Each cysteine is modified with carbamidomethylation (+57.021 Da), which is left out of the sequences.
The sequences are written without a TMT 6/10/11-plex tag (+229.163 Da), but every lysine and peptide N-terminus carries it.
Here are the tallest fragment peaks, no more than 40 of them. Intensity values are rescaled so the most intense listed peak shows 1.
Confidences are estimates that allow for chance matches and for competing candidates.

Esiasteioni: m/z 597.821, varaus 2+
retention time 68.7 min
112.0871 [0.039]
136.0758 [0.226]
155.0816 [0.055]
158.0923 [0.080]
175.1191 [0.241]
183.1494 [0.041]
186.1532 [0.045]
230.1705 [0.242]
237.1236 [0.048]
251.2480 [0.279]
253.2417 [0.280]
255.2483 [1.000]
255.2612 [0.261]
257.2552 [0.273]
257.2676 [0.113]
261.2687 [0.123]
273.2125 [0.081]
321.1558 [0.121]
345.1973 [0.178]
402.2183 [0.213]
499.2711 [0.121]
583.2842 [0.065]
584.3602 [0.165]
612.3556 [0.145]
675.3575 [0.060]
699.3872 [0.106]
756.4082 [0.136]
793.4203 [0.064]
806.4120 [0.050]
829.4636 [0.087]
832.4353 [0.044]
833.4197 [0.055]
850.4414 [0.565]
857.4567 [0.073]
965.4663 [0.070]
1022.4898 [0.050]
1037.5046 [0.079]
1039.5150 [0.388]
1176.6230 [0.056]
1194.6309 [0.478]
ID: DGPISGTYR
Est. probability: 0.99
Modifications: only the fixed ones
Formula: C49[13C]4H84N13[15N]O17
Calculated monoisotopic mass: 1193.6243 Da
Explained intensity: 51%
Source protein: Carbonic anhydrase (A0A3Q2G2H2)
Taxon: Cyprinodon variegatus
Stretches of unproven order: none
Fragment matches: y_8 850.44, p 1194.63, whole tag 230.17, y_1 175.12, Imm-Y 136.08, b_2 402.22, b_1 345.20, a_4 584.36, b_4 612.36, b_6 756.41, b_3 499.27, y_2-NH3 321.16, b_5 699.39, a_7 829.46, y_1-NH3 158.09, b_7 857.46, y_5 583.28, y_7 793.42, y_8-NH3 833.42, y_8-H2O 832.44, Imm-R-NH3 112.09

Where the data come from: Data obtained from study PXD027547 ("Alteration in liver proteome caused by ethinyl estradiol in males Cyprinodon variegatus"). The sample was sourced from Cyprinodon variegatus. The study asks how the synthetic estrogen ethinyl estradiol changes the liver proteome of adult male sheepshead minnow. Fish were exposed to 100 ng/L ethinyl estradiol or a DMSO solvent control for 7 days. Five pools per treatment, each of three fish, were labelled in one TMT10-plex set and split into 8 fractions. The proteins had been digested by trypsin. Note that the instrument was LTQ Orbitrap Elite.